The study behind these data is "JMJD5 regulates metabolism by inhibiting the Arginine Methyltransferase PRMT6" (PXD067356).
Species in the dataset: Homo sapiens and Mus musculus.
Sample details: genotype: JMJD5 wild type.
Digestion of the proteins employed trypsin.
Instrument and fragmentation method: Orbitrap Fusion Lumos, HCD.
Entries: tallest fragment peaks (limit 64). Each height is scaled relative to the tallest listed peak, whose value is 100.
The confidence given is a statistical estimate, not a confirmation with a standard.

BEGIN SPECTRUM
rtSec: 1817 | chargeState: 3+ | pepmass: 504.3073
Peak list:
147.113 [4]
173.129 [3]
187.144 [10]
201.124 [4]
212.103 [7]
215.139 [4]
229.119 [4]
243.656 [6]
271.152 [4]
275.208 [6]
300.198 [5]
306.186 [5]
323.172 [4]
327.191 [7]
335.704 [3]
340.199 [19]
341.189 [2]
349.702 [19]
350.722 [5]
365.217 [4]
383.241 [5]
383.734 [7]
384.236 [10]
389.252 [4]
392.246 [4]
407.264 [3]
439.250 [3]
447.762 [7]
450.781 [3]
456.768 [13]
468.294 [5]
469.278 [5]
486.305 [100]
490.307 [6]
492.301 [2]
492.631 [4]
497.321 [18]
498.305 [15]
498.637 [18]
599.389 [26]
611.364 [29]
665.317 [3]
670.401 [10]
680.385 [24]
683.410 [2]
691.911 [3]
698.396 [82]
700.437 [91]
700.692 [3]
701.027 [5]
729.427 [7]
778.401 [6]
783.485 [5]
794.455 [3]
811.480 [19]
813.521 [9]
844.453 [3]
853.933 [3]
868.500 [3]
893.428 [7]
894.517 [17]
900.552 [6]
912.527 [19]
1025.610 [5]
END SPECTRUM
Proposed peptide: NRILNSLTLPNKK (confidence 99%)
Mods: none
Elemental formula: C66H119N21O19
Precursor mass error: +0.6 ppm
Matched intensity: 87%
Backbone bonds with an ion: 11 of 12
Fragment annotation: y1 147.113, internal-SL-CO 173.129, internal-LT-CO 187.144, internal-SL 201.124, internal-PN 212.103, internal-LT 215.139, y4 2+ 243.656, b2 271.152, y2 275.208, y5 2+ 300.198, b5 2+ 306.186, internal-PNK 340.199, b6-NH3 2+ 341.189, b6 2+ 349.702, y6 2+ 350.722, b3 384.236, y3 389.252, y7 2+ 407.264, b8-H2O 2+ 447.762, y8 2+ 450.781, b8 2+ 456.768, y4-H2O 468.294, y4-NH3 469.278, y4 486.305, b4 497.321, precursor-H2O 3+ 498.305, precursor-NH3 3+ 498.637, y5 599.389, b5 611.364, a6 670.401, b6-H2O 680.385, y6-NH3 683.410, b6 698.396, y6 700.437, a7 783.485, b7-NH3 794.455, b7 811.480, y7 813.521, b8-H2O 894.517, y8 900.552, b8 912.527, b9 1025.610